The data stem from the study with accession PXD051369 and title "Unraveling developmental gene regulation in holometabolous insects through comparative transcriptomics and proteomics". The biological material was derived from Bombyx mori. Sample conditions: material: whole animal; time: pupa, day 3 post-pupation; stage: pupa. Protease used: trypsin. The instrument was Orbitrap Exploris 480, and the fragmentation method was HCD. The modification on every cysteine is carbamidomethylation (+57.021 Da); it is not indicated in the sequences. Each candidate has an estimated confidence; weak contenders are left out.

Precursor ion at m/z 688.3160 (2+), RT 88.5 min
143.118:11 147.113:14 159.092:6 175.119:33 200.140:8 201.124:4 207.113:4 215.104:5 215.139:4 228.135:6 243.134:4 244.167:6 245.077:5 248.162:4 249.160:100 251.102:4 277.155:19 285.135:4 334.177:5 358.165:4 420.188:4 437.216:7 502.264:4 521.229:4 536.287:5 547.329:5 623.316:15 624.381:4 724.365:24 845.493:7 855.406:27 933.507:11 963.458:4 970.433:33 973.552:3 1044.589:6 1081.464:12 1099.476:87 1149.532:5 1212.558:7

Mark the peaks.
y1	175.119
internal IE-28	215.139
internal IE	243.134
internal ED	245.077
a2	249.160
b2	277.155
internal SVF	334.177
internal IED	358.165
y3-17	420.188
y3	437.216
b4	521.229
y4	536.287
y5	623.316
y6	724.365
y7	855.406
y8	970.433
y9-18	1081.464
y9	1099.476
y10	1212.558

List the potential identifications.
YIEDMTSVFDR (99%)

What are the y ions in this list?
y1, y3, y4, y5, y6, y7, y8, y9 and y10.

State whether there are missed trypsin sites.
Zero.

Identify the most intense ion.
m/z 249.160 = a2; the first 2 residues (YI), charge 1+, minus CO.

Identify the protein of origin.
Protein kinase C and casein kinase substrate in neurons protein 1 (A0A8R2M0T2), residues 257 to 267; it is shared, with other genes numbering 4.